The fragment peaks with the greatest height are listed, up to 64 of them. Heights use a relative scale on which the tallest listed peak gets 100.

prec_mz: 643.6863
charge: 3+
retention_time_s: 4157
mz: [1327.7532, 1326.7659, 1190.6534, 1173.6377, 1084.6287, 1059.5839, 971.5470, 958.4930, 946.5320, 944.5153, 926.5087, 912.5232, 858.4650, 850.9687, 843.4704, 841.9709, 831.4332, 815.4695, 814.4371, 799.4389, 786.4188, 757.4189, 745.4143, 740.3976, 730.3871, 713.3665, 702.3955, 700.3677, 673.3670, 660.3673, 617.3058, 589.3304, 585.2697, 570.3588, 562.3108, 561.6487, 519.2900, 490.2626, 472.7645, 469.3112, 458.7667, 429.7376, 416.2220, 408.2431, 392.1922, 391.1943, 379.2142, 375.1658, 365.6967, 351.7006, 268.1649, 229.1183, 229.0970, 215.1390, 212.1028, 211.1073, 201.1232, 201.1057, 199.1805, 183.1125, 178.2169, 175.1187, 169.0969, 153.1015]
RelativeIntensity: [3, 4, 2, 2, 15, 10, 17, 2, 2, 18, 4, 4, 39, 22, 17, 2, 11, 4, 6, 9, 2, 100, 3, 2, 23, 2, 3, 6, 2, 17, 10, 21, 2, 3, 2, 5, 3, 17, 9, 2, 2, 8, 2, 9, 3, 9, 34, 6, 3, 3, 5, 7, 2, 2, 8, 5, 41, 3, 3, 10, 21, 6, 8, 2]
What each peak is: 169.0969 = internal PA, 175.1187 = y1, 201.1232 = a2, 211.1073 = b2-H2O, 212.1028 = internal PN, 215.1390 = internal IT, 229.1183 = b2, 268.1649 = internal PAV, 375.1658 = internal PNY, 379.2142 = y7++, 391.1943 = y3, 429.7376 = y8++, 469.3112 = internal K[+114.0429]LI, 490.2626 = y4, 519.2900 = internal YK[+114.0429]L, 570.3588 = internal K[+114.0429]LIT, 585.2697 = b5-H2O, 589.3304 = y5, 617.3058 = internal PNYK[+114.0429], 660.3673 = y6, 730.3871 = internal PNYK[+114.0429]L, 740.3976 = y7-NH3, 745.4143 = y12++, 757.4189 = y7, 841.9709 = y14-H2O++, 843.4704 = internal PNYK[+114.0429]LI, 850.9687 = y14++, 858.4650 = y8, 958.4930 = b7, 971.5470 = y9, 1084.6287 = y10, 1326.7659 = y11
Interpretation: EVPNYK[+114.0429]LITPAVVSER (almost certain)
Modified residues: a diglycine remnant of ubiquitin on K6; Theoretical neutral mass: 1928.0367 Da; Error: +0.2 ppm; Explained intensity: 73%; Backbone bonds with an ion: 12 of 15; Residues the ladder does not order: E1-V2, P3-N4, S14-E15

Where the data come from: The sample comes from Homo sapiens. The sample: strain: HEK293T; material: cells; genotype: mysterin RING finger mutant (H4014N) overexpression; extract: K-ε-GG ubiquitin remnant peptide enrichment. The protein sample was treated with trypsin for digestion. The peptide ions were fragmented by HCD; the mass spectrometer was Orbitrap Fusion Lumos.